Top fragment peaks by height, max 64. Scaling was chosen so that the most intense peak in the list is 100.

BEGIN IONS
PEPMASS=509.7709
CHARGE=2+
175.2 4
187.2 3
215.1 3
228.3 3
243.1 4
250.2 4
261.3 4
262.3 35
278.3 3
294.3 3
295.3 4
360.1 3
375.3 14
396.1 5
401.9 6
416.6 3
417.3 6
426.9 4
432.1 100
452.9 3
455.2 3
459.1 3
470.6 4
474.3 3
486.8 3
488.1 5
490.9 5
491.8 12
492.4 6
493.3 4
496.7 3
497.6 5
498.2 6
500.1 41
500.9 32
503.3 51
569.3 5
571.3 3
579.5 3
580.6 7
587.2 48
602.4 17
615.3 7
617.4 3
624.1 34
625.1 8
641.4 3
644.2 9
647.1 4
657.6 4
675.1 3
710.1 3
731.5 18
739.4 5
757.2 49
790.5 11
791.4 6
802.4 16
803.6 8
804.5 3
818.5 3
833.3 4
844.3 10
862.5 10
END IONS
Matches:
1) GVMEVAGISR - very high, 99%
Mods: none
Molecular formula: C42H75N13O14S
Precursor error: -0.5 ppm
Explained intensity: 54%
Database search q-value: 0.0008
Precursor neutral mass: 1017.527 Da
Assignments:
- 175.2: y1
- 262.3: y2
- 375.3: y3
- 503.3: y5
- 602.4: y6
- 731.5: y7
- 862.5: y8
- 417.3: b4
- 587.2: b6
- 644.2: b7
- 757.2: b8
- 844.3: b9
- 569.3: b6-H2O
- 739.4: b8-H2O
- 432.1: y4 or y8++

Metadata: Species in the dataset: Bathymodiolus thermophilus and Bathymodiolus azoricus. The sample: material: gill tissue. The peptides result from digestion with trypsin. Fragment tolerance: 0.5 m/z.